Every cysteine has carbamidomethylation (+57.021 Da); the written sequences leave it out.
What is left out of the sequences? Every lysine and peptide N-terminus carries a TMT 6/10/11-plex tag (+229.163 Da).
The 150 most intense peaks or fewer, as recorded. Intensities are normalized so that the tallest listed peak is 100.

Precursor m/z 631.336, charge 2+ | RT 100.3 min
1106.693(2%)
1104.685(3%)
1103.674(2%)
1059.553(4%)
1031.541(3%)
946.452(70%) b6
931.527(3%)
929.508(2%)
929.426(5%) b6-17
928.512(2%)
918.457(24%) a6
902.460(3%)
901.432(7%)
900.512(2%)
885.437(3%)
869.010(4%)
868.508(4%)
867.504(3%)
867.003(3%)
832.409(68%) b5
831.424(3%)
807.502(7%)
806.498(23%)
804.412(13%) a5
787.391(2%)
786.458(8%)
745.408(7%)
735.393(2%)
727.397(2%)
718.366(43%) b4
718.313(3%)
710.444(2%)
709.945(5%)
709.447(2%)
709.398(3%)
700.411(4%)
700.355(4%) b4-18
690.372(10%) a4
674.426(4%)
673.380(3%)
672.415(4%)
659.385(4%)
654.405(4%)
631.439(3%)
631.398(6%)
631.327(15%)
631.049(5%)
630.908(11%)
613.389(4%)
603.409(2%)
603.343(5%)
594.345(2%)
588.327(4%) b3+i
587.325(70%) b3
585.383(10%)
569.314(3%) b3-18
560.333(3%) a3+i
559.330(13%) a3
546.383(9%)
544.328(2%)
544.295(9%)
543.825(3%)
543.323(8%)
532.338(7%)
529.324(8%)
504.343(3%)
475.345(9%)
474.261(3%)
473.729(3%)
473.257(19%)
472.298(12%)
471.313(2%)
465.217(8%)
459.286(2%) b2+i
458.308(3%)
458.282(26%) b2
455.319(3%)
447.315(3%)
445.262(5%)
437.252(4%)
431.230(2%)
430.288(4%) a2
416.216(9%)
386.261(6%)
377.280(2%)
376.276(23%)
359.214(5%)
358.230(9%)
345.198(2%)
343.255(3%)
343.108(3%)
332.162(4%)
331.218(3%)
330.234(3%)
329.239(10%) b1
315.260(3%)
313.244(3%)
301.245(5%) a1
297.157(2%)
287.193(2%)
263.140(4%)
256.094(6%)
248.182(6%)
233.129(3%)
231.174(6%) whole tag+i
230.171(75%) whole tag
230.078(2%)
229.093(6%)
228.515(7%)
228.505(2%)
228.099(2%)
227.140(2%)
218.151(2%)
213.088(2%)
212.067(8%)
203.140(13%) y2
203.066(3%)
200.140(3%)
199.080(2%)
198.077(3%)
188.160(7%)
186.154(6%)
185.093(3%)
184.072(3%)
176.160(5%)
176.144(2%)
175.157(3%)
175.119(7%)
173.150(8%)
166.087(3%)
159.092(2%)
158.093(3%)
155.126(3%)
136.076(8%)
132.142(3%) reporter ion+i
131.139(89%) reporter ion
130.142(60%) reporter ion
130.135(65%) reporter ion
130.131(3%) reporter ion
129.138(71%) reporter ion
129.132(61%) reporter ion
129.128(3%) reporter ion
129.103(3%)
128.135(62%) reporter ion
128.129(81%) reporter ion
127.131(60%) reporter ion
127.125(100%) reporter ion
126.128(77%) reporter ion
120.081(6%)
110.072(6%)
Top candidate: VEEMNNIIA
Conf.: 99%
PTMs: only the fixed ones; Theoretical neutral mass: 1260.6587 Da; Matched intensity: 69%; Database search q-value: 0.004; Cleavage: one end was not made by the enzyme; Residues whose order the peaks leave open: I8-A9

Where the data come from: Material from Saccharomyces cerevisiae was analysed. Sample conditions: strain: BY4743 (diploid); material: isolated nuclei. Protease used: trypsin. Run on Q Exactive.